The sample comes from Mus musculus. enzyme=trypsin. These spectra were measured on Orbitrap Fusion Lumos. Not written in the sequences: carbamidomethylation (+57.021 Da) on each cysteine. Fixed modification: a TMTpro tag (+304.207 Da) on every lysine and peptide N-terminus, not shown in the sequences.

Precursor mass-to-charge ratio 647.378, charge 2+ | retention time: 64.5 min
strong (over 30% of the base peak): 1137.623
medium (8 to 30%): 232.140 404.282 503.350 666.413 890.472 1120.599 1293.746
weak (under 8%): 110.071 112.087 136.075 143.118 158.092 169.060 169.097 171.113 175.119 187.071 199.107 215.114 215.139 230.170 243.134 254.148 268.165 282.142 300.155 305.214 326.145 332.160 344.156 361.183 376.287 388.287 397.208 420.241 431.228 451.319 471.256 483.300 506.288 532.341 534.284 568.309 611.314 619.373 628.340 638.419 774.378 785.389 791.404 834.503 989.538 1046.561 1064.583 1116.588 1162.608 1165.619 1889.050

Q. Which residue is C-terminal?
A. The residue is arginine (R).

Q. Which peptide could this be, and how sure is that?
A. VVYPAVEGR (99%)

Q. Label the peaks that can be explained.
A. 112.087: immonium R-NH3; 136.075: immonium Y; 158.092: y1-NH3+; 175.119: y1+; 215.114: y2-NH3+; 232.140: y2+; 268.165: internal PAV; 282.142: internal AVE-H2O; 300.155: internal AVE; 305.214: tag ion; 332.160: internal YPA; 344.156: y3-NH3+; 361.183: y3+; 376.287: a1+; 397.208: internal PAVE; 404.282: b1+; 431.228: internal VYPA; 503.350: b2+; 611.314: y6-NH3+; 628.340: y6+; 638.419: a3+; 666.413: b3+; 774.378: y7-NH3+; 791.404: y7+; 834.503: b5+; 890.472: y8+; 1293.746: p+

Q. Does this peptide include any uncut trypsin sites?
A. No site was missed.

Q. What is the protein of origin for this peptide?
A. 5'-nucleotidase (Nt5e, Q61503), residues 539 to 547.